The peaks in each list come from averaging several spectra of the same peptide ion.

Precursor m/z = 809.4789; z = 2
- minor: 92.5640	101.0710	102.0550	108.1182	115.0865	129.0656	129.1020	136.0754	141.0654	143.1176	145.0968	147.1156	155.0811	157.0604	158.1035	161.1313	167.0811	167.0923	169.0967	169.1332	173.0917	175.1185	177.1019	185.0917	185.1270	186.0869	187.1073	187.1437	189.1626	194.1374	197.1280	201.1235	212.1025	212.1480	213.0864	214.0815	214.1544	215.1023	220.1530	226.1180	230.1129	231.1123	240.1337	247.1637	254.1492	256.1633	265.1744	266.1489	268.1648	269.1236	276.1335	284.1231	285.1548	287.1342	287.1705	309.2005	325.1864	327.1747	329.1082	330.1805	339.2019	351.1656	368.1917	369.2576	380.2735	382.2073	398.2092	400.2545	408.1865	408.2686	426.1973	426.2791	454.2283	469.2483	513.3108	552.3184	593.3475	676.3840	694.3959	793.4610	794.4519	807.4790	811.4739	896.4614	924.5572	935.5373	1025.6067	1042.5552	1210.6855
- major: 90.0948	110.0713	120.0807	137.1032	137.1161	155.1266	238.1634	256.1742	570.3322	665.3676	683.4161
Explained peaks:
y1: 155.1266
y2: 256.1742
y3: 369.2576
y4: 426.2791
y5: 513.3108
y6: 570.3322
y7: 683.4161
y8: 811.4739
y9: 924.5572
y10: 1025.6067
y12: 1210.6855
b2: 238.1634
b3: 309.2005
b4: 408.2686
b6: 593.3475
b7: 694.3959
b8: 807.4790
b9: 935.5373
y1-H2O: 137.1161
y6-H2O: 552.3184
y8-H2O: 793.4610
y8-NH3: 794.4519
b2-H2O: 220.1530
b7-H2O: 676.3840
a4: 380.2735
internal-GQT-H2O: 269.1236
internal-VGQ: 285.1548
internal-GQT: 287.1342
Q immonium: 101.0710
Proposed sequence: K[Label:13C(6)15N(2)]TAVGQTIQIGSGITK[Label:13C(6)15N(2)], very high, 99%
Elemental formula: C57[13C]12H124N16[15N]4O23 | Monoisotopic mass: 1616.9432 Da | Share of listed intensity explained: 37% | Cleavages seen: 13 of 15 | Taxon: Escherichia coli | Order taken from the database: K1-T2, G5-Q6

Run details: Organism of origin: Escherichia coli. The method of fragmentation was HCD.